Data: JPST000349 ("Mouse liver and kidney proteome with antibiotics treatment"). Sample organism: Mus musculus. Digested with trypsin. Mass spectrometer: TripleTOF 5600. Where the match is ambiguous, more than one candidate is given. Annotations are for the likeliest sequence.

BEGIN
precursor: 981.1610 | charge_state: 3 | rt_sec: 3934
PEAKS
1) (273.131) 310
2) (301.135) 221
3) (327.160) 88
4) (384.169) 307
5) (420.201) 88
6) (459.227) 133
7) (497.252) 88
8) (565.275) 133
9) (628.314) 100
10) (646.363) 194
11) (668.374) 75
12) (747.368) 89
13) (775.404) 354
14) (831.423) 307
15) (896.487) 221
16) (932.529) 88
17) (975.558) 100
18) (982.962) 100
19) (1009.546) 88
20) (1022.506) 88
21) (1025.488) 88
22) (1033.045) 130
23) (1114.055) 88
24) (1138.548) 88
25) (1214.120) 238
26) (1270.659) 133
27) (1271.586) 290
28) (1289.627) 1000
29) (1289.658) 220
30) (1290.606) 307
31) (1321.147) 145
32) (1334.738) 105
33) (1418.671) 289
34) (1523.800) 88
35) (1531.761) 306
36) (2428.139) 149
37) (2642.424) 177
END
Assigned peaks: y7 = 831.423, y11 = 1289.627, y12 +E = 1418.671, y13 +I = 1531.761, y20²⁺ = 1114.055, y22²⁺ +LS = 1214.120, y23²⁺ +L = 1270.659, b2 +NW = 301.135, b14 = 1523.800, b3-H2O = 384.169, b4-H2O = 497.252, a2 = 273.131, PGAGH internal = 420.201, PPYT internal = 459.227
Candidate: NWTLLSYPGAGHLIEPPYTPLC(+57.02)QASR, 90%
Molecular formula: C134H201N35O38S
Theoretical neutral mass: 2940.4592 Da
Matched intensity: 51%
Backbone bonds with an ion: 8 of 25
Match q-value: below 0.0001
Protein match: Bile acid-CoA:amino acid N-acyltransferase (Baat, Q91X34)
Protein positions: 351-376
Organism: Mus musculus
Order not fixed by the main ion series: N1-W2, L5-S6, Y7-L13, P16-T19, P20-R26